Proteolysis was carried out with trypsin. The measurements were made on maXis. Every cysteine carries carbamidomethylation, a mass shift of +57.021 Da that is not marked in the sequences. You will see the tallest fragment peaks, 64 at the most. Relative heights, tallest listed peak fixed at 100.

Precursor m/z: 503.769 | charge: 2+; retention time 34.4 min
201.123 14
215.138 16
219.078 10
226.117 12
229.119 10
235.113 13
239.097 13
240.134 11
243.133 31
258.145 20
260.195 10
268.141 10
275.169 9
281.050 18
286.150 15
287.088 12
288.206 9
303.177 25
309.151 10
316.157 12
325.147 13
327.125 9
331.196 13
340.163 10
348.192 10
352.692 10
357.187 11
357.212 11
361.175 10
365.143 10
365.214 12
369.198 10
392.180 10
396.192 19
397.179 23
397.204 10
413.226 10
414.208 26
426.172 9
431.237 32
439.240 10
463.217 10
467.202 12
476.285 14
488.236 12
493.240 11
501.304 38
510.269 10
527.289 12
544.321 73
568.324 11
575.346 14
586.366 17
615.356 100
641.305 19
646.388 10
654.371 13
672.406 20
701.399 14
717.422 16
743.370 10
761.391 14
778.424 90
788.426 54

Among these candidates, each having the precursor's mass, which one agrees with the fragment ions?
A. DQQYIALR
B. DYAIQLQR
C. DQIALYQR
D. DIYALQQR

Option D, DIYALQQR. Count of matched b and y ions: 1 for A, 3 for B, 1 for C and 8 for D.

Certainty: near certain
Peak assignments: [(615.356, "y5+"), (778.424, "y6+"), (544.321, "y4+"), (431.237, "y3+"), (414.208, "y3-NH3+"), (303.177, "y2+"), (286.150, "y2-NH3+"), (761.391, "y6-NH3+"), (201.123, "a2+"), (527.289, "y4-NH3+"), (413.226, "y3-H2O+"), (463.217, "b4+"), (348.192, "int. IYA"), (229.119, "b2+"), (392.180, "b3+")]